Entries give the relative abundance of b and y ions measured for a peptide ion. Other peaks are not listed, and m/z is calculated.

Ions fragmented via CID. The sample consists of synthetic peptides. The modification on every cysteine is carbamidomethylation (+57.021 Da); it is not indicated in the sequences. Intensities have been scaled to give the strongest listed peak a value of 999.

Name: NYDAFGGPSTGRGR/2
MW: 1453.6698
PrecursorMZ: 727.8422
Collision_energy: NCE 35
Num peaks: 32
232.140 9 y2
278.114 21 b2
365.701 7 y7 2+
388.242 4 y3
393.140 35 b3
394.212 17 y8 2+
422.723 28 y9 2+
445.263 9 y4
464.178 26 b4
496.257 45 y10 2+
531.776 999 y11 2+
546.311 14 y5
589.289 76 y12 2+
611.246 16 b5
612.276 13 b12 2+
633.343 16 y6
668.267 15 b6
670.821 43 y13 2+
725.289 1 b7
730.395 2 y7
787.417 15 y8
822.342 4 b8
844.438 24 y9
909.374 9 b9
991.507 17 y10
1010.421 5 b10
1062.544 5 y11
1067.443 3 b11
1177.571 6 y12
1223.544 17 b12
1280.565 21 b13
1340.634 1 y13

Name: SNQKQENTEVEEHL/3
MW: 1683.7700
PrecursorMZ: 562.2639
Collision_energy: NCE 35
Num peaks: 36
202.082 87 b2
264.127 7 y4 2+
269.161 30 y2
293.651 6 b5 2+
313.661 55 y5 2+
330.141 58 b3
358.172 67 b6 2+
378.182 17 y6 2+
398.203 158 y3
415.194 144 b7 2+
428.706 131 y7 2+
458.236 41 b4
465.717 205 b8 2+
485.727 53 y8 2+
527.246 519 y4
530.239 469 b9 2+
579.773 71 b10 2+
586.294 67 b5
614.278 30 y10 2+
626.314 999 y5
644.294 71 b11 2+
678.326 364 y11 2+
708.815 12 b12 2+
715.337 122 b6
742.355 507 y12 2+
755.357 371 y6
777.345 343 b13 2+
799.376 17 y13 2+
829.380 130 b7
856.405 163 y7
930.428 27 b8
970.448 38 y8
1059.470 19 b9
1099.490 3 y9
1227.549 4 y10
1287.581 1 b11

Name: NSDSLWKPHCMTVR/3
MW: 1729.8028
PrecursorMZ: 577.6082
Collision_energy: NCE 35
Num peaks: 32
175.119 62 y1
188.121 1 y3 2+
202.082 78 b2
274.187 33 y2
317.109 57 b3
375.235 38 y3
402.186 60 y6 2+
404.141 94 b4
416.203 25 b7 2+
450.713 219 y7 2+
506.276 161 y4
514.760 292 y8 2+
517.225 63 b5
533.259 163 b9 2+
607.800 566 y9 2+
613.275 38 b10 2+
664.342 351 y10 2+
666.306 160 y5
678.795 30 b11 2+
703.305 79 b6
707.858 722 y11 2+
729.319 39 b12 2+
765.371 999 y12 2+
778.853 45 b13 2+
803.365 39 y6
808.887 312 y13 2+
831.400 22 b7
900.418 243 y7
928.452 23 b8
1028.513 19 y8
1065.511 8 b9
1214.592 2 y9